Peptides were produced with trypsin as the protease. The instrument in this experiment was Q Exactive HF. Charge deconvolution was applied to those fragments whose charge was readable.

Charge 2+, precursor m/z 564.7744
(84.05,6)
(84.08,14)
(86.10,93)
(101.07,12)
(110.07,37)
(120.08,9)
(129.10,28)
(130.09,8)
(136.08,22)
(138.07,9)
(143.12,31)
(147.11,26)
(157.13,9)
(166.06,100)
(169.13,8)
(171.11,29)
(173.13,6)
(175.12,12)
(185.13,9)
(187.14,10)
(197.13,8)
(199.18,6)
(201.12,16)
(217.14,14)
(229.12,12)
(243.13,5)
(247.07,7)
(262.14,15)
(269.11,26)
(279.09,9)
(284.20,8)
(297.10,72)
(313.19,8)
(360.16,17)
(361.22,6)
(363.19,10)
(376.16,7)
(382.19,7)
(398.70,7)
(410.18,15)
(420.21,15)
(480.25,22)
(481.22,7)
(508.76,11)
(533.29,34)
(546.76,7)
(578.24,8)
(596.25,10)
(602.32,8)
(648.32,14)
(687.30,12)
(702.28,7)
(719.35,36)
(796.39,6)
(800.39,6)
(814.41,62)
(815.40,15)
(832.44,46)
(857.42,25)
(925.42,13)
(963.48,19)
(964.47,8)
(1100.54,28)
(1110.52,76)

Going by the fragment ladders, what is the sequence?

With a charge of 2+, the precursor at m/z 564.7744 amounts to 1127.534 Da as a neutral molecule.

Series: y; read from: C-terminus; start: water plus a proton (19.018):
y1 147.11: +128.09 = K
y2 262.14: +115.03 = D
y3 363.19: +101.05 = T
y4 420.21: +57.02 = G
y5 533.29: +113.08 = L/I
y6 648.32: +115.03 = D
y7 719.35: +71.03 = A
y8 832.44: +113.09 = L/I
y9 963.48: +131.04 = M
Final y -> MH+: 165.06 = H with the terminal +27.99

Starting from a proton (1.007), the b series reads from the N-terminus:
b1 166.06: +165.05 = H with the terminal +27.99
b2 297.10: +131.04 = M
b3 410.18: +113.08 = L/I
b4 481.22: +71.04 = A
b5 596.25: +115.03 = D

Matched to [Formyl]-HMLADLGTDK, 1127.528 Da calc. Telling L from I takes more than these masses.

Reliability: strong, 90%
Identified fragments: K-NH3 immonium = 84.08; L/I immonium = 86.10; H immonium = 110.07; y1-H2O+ = 129.10; y1-NH3+ = 130.09; a1+ = 138.07; int. LG-CO = 143.12; y1+ = 147.11; int. LA-CO = 157.13; b1+ = 166.06; int. LG = 171.11; int. LA = 185.13; int. DL-CO = 201.12; int. DL = 229.12; y2+ = 262.14; a2+ = 269.11; b2-H2O+ = 279.09; b2+ = 297.10; y3+ = 363.19; a3+ = 382.19; b3+ = 410.18; y4+ = 420.21; b4+ = 481.22; y5+ = 533.29; b5-H2O+ = 578.24; b5+ = 596.25; y6+ = 648.32; y7+ = 719.35; y8+ = 832.44; y9+ = 963.48